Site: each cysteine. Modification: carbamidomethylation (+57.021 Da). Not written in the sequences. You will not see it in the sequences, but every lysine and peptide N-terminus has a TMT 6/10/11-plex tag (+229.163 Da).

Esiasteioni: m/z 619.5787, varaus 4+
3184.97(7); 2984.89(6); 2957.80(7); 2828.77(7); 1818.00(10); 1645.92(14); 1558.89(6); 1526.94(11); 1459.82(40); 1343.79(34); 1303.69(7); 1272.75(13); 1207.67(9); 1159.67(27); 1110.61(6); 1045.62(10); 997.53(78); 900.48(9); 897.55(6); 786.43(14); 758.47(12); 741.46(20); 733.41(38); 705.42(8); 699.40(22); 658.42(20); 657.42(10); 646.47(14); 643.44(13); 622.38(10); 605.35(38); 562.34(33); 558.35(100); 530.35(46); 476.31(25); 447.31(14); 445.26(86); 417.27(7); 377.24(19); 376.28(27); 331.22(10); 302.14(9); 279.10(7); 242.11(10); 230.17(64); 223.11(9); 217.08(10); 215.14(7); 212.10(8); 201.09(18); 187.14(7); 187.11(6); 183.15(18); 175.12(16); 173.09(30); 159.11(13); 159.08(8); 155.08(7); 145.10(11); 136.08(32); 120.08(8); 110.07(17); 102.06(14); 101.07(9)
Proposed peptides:
  FVEQLGSYDPLPNSHGEK | secure
Chemical formula: C106[13C]8H173N25[15N]2O34
Precursor error: +0.4 ppm
Explained intensity: 38%
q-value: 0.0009
Species: Homo sapiens
Neutral mass: 2474.286 Da
Residues the ladder does not order: L5-D9, G16-E17
Ion assignments:
101.07 Imm-Q
102.06 Imm-E
110.07 Imm-H
120.08 Imm-F
136.08 Imm-Y
230.17 tag ion
376.28 y1+
377.24 b1+
476.31 b2+
562.34 y3+
605.35 b3+
699.40 y4+
705.42 a4+
733.41 b4+
786.43 y5+
900.48 y6+
997.53 y7+
1110.61 y8+
1207.67 y9+

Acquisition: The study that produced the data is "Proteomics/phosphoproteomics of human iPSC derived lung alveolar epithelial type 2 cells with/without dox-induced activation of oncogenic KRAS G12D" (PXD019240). Derived from Homo sapiens. The sample: strain: iPSC line with NKX2-1 GFP and SFTPC tdTomato reporters; material: iPSC-derived alveolar epithelial type 2 cells; genotype: doxycycline-inducible KRAS G12D in AAVS1; extract: whole proteome; tmt mix: doxycycline vs vehicle. Digest: trypsin. MS instrument: Q Exactive HF-X. Fragment peaks have been charge-reduced to 1+ wherever their charge could be determined.